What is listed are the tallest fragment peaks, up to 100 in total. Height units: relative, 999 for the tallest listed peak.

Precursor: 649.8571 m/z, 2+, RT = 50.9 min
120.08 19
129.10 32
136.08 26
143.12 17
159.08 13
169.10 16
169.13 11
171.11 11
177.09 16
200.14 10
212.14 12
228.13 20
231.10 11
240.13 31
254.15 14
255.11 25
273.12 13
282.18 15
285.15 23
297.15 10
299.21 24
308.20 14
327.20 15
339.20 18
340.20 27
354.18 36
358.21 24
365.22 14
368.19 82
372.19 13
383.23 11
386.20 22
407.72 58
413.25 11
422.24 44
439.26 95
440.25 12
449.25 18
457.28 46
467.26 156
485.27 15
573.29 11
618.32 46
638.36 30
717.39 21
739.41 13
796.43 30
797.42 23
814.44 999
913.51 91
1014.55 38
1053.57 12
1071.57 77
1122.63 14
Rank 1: GGIGTVPVGRVETG
Confidence: 99%
PTMs: none
Explained intensity: 77%
Backbone bonds with an ion: 7 of 13
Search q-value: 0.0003
Order not shown by the fragments: G1-I3, G9-E12, T13-G14
Explained peaks:
y8 814.44
b6-H2O 467.26
y9 913.51
b5-H2O 368.19
y11 1071.57
y8²⁺ 407.72
y6 618.32
a6 457.28
y10 1014.55
int(PVGRVE) 638.36
y8-H2O 796.43
a5 358.21
y8-NH3 797.42
b4 285.15
b5 386.20
y7 717.39
b3 228.13
int(GI-CO) 143.12
y2 177.09
b6 485.27
b12 1122.63
int(PVG) 254.15
y2-H2O 159.08
y11-H2O 1053.57
int(GI) 171.11
int(ET) 231.10
a3 200.14

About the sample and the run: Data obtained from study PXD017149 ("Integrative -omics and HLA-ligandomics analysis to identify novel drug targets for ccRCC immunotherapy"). Species sampled: Homo sapiens. Experimental condition: material: tumor tissue; clinical group: clear cell renal cell carcinoma; extract: HLA class II peptides (Tü39 and L243 immunoprecipitation). The samples were not digested with a protease. Acquisition details: instrument LTQ Orbitrap, fragmentation HCD.